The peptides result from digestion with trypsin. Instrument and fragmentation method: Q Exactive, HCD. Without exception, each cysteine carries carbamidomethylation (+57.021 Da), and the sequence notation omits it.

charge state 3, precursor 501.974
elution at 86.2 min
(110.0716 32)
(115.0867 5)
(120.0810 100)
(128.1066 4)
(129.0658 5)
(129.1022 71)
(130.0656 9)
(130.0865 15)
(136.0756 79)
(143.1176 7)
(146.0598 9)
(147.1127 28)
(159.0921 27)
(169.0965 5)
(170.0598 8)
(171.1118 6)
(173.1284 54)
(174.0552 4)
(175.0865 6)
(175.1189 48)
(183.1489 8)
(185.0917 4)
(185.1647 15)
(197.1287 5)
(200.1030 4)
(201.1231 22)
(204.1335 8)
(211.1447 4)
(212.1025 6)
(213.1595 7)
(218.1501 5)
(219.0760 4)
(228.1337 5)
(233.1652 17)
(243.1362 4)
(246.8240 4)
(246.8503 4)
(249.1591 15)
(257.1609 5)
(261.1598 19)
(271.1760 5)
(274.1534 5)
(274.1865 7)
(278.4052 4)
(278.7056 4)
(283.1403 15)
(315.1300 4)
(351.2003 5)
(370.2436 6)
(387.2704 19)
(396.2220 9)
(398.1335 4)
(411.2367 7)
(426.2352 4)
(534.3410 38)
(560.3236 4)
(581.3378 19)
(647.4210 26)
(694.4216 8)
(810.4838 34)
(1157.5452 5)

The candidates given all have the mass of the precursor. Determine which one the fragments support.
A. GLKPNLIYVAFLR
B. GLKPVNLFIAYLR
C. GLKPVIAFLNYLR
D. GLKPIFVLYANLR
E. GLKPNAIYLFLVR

GLKPNAIYLFLVR (E). The counts of b and y ions that match are 2 for A, 2 for B, 2 for C, 2 for D and 9 for E.

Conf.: 0.99
Peak annotations:
- y1, 175.1189
- y2, 274.1865
- y3, 387.2704
- y4, 534.3410
- y5, 647.4210
- y6, 810.4838
- b2, 171.1118
- b6, 581.3378
- b7, 694.4216
- y2-NH3, 257.1609
- y3-NH3, 370.2436
- a2, 143.1176
- int(LV-CO), 185.1647
- int(PN), 212.1025
- int(LV), 213.1595
- int(LF-CO), 233.1652
- int(LF), 261.1598
- int(PNA), 283.1403
- int(PNAI), 396.2220
- int(KPNA), 411.2367
- F immonium, 120.0810
- Y immonium, 136.0756